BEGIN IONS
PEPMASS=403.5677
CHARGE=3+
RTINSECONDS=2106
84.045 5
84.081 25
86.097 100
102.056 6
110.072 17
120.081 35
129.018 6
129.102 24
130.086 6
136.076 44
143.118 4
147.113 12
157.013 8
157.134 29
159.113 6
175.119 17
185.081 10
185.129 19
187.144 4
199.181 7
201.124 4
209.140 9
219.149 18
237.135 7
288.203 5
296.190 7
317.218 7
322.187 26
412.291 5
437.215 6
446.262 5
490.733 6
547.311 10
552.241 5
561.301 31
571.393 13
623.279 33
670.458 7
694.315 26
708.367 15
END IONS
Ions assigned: 84.05 immonium E-H2O; 84.08 immonium K-NH3; 86.10 immonium L/I; 102.06 immonium E; 129.10 y1-H2O; 130.09 y1-NH3; 136.08 immonium Y; 147.11 y1; 159.11 y3++; 317.22 y3; 412.29 b4; 446.26 y4; 547.31 y5
Leading candidate: KAVISYTEGLK (confidence 99%)
Molecular formula: C55H93N13O17
Precursor mass error: +0.0 ppm
Explained intensity: 40%
Bond coverage: 5 of 10
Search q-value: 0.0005
Protein match: Tetratricopeptide repeat protein 4 (TTC4, O95801)
Residues: 97-107
Taxon: Homo sapiens
Neutral mass: 1207.681 Da
Probable co-eluting peptide: LAADDFR, charge 2, m/z 404.20; its peaks: 175.12 y1; 185.13 b2; 322.19 y2; 437.22 y3; 552.24 y4; 623.28 y5; 694.32 y6

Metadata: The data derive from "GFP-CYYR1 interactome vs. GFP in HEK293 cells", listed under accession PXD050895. The sample analysed here came from Homo sapiens. Sample conditions: strain: HEK293; material: cell lysate; extract: GFP-Trap affinity pull-down. Protease: trypsin. Which instrument and fragmentation? Q Exactive HF-X and HCD.